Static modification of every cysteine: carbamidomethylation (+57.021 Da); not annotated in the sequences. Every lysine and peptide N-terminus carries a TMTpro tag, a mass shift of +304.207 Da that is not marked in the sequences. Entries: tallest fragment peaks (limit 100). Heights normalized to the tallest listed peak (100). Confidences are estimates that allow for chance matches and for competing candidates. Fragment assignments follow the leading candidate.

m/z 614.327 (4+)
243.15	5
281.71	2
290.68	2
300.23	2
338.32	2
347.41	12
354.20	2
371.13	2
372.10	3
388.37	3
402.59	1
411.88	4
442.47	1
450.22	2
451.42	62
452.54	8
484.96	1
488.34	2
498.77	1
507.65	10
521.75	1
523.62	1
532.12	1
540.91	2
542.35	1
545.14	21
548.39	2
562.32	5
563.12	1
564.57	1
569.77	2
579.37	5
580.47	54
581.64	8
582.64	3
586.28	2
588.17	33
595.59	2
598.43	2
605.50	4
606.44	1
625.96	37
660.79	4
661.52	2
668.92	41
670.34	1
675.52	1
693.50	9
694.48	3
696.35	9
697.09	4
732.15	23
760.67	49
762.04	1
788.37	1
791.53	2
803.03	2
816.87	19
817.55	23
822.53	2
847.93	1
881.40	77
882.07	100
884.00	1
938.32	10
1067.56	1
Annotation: 290.68 (y2^2); 347.41 (y3^2); 411.88 (y4^2); 451.42 (y1); 452.54 (y1 M+1); 562.32 (y2-H2O); 580.47 (y2); 581.64 (y2 M+1); 660.79 (b8^2); 693.50 (y3); 694.48 (y3 M+1); 696.35 (b3 or b9^2); 732.15 (b10^2); 760.67 (b11^2); 816.87 (b12^2); 881.40 (b13^2); 938.32 (b14^2)
Call: DEFEHNLMAAGLELEK
Confidence: 99%
Modifications: only the fixed ones
Chemical formula: C96[13C]14H174N22[15N]4O34S
Theoretical neutral mass: 2453.2758 Da
Matched intensity: 51%
Backbone bonds with an ion: 7 of 15
Protein: Anoctamin-2 (Ano2, Q8CFW1)
Species: Mus musculus
Precursor neutral mass: 2453.279 Da

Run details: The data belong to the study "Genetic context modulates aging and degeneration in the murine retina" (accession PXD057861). Species sampled: Mus musculus. Sample conditions: material: retina; mixed conditions: nine mouse strains at 4, 12 and 18 months, both sexes, plus pooled carrier channel. The proteins had been digested by trypsin. Mass spectrometer Orbitrap Eclipse, fragmentation CID. Fragment masses are of low resolution, good to about 0.5 m/z.